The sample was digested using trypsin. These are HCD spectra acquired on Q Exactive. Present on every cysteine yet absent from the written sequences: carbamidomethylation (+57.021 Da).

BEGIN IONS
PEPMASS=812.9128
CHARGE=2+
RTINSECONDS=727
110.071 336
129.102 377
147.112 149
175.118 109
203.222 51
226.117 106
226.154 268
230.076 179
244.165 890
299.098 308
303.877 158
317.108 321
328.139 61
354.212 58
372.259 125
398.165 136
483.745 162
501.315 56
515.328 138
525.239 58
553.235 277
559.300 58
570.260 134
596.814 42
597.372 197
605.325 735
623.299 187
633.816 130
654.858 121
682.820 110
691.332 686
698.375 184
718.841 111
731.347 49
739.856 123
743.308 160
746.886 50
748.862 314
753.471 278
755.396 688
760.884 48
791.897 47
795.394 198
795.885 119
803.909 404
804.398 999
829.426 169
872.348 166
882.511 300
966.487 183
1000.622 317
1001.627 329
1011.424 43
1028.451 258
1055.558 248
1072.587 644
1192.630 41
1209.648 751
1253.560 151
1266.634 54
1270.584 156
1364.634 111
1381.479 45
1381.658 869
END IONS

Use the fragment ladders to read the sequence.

Precursor neutral mass is 1623.811 Da (m/z 812.9128, charge state 2+).

For the y series, read from the C-terminus and start from water plus a proton (19.018):
y1 147.112: +128.094 = K
y2 244.165: +97.053 = P
y3 372.259: +128.094 = K
y5 597.372: +225.113 = perhaps P + Q (order unknown)
y6 753.471: +156.099 = R
y7 882.511: +129.040 = E
y8 1072.587: +190.076 = W(+3.99)
y9 1209.648: +137.061 = H
MH+ exceeds the last y ion by 415.17, corresponding to an unresolved gap

The b ions, taken from the N-terminus, build up from a proton (1.007):
b2 230.076: +229.069 = perhaps D + N (order unknown)
b3 317.108: +87.032 = S
b5 553.235: +236.127 = perhaps H + V (order unknown)
b6 743.308: +190.073 = W(+3.99)
b7 872.348: +129.040 = E
b8 1028.451: +156.103 = R
b10 1253.560: +225.109 = perhaps P + Q (order unknown)
b11 1381.658: +128.098 = K
MH+ minus water minus the last b ion: 225.15 = perhaps K + P (order unknown)

Joining the ladders at b 317.108 and y 1209.648: 99.07 = V

From these steps alone: {229.069}SVHW(kyn)ER{225.109}KPK.

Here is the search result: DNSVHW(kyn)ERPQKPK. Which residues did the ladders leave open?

- DN: calculated 229.070, observed 229.069
- PQ: calculated 225.111, observed 225.109
Whole peptide: calculated 1623.812 Da, measured 1623.811.

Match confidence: 90%
Annotated peaks: {"parent-NH3++": 804.398, "y2": 244.165, "b11": 1381.658, "y9": 1209.648, "y9++": 605.325, "y12++": 755.396, "b11++": 691.332, "y8": 1072.587, "parent-H2O++": 803.909, "y1-H2O": 129.102, "imm H": 110.071, "b3": 317.108, "b3-H2O": 299.098, "y7": 882.511, "y6": 753.471, "b5": 553.235, "y2-H2O": 226.154, "b8": 1028.451, "y8-NH3": 1055.558, "y5": 597.372, "y11++": 698.375, "b2": 230.076, "b7": 872.348, "b6": 743.308, "b10": 1253.560, "y1": 147.112, "b4-H2O": 398.165, "y3": 372.259, "b12++": 739.856, "y10++": 654.858, "b11-NH3": 1364.634, "b11-NH3++": 682.820, "internal PQ": 226.117, "internal HW(kyn)": 328.139, "internal PQK": 354.212, "a5": 525.239, "y12-NH3++": 746.886, "b12-NH3++": 731.347, "b8-NH3": 1011.424, "y9-NH3++": 596.814}